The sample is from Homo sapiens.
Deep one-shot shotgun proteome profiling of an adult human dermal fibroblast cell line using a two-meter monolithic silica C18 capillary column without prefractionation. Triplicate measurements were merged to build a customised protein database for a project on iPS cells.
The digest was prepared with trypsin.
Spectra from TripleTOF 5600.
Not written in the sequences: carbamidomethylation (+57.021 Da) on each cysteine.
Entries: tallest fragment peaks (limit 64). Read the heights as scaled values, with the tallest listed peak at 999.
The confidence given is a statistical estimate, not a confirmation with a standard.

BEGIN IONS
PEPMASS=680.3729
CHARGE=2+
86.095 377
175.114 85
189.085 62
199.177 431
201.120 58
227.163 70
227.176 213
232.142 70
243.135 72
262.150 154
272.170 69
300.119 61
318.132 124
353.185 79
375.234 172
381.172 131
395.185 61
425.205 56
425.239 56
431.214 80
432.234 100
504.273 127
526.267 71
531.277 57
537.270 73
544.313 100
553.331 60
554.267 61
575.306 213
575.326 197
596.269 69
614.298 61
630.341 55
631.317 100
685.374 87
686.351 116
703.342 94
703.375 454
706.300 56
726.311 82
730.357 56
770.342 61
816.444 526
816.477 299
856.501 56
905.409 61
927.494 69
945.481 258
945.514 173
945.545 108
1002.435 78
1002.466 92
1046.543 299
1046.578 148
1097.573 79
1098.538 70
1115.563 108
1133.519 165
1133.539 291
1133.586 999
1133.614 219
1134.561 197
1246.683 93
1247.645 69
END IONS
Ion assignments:
mz,ion
262.150,y2
375.234,y3
504.273,y4
575.306,y5
703.375,y6
816.444,y7
945.514,y8
1046.543,y9
1133.586,y10
1246.683,y11
227.176,b2
685.374,y6-H2O
686.351,y6-NH3
927.494,y8-H2O
1115.563,y10-H2O
199.177,a2
189.085,internal ST
243.135,internal EL
431.214,internal LSTE
86.095,Imm-L/I
Peptide matches:
  LLSTELQAELSR [very strong, 99%]
Elemental formula: C58H102N16O21 | Monoisotopic mass: 1358.7405 Da | Intensity explained: 52% | Bond coverage: 10 of 11 | Organism: Homo sapiens | Measured neutral mass: 1358.731 Da | Order not fixed by the main ion series: S11-R12